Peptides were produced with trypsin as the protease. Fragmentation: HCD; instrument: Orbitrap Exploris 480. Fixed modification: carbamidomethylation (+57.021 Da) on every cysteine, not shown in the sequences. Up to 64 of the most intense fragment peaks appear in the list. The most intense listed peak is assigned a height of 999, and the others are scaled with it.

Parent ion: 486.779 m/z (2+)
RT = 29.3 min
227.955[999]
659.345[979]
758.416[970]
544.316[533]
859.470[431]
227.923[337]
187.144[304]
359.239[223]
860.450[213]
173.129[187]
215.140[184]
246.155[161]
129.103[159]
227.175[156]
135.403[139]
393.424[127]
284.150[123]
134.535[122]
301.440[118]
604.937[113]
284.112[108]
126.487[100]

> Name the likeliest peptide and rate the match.
1. LTVDNAIAR, probability 99%

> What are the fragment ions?
y2 at 246.155, y3 at 359.239, y5 at 544.316, y6 at 659.345, y7 at 758.416, y8 at 859.470, b2 at 215.140, a2 at 187.144

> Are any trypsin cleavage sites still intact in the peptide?
Missed sites: 0.